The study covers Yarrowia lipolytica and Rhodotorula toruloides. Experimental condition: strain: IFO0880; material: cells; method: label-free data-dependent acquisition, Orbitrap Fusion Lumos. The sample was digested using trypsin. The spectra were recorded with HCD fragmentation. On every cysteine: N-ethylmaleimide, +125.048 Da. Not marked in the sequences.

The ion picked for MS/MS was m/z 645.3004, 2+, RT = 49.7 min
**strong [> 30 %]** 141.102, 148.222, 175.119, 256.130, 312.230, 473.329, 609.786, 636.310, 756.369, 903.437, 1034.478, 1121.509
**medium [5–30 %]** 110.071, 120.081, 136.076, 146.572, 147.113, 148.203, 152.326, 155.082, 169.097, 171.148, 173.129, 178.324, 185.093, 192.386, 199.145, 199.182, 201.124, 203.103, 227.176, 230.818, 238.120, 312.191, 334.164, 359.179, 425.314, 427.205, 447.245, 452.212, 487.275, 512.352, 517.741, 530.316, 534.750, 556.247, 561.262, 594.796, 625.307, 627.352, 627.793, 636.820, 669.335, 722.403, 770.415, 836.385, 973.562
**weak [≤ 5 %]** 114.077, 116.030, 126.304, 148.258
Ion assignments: [(175.119, "y1"), (427.205, "y3"), (556.247, "y4"), (669.335, "y5"), (756.369, "y6"), (903.437, "y7"), (1034.478, "y8"), (517.741, "y8++"), (1121.509, "y9"), (561.262, "y9++"), (609.786, "y10++"), (169.097, "b2"), (256.130, "b3"), (238.120, "b3-H2O"), (141.102, "a2"), (173.129, "internal SL-CO"), (185.093, "internal PS"), (201.124, "internal SL"), (110.071, "imm H"), (120.081, "imm F")]
Sequences that fit:
* APSMFSLEHDR (confidence 99%)
PTMs: none
Formula: C55H84N16O18S
Precursor error: -0.6 ppm
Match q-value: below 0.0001
Termini: one end was not made by the enzyme
Order not shown by the fragments: H9-D10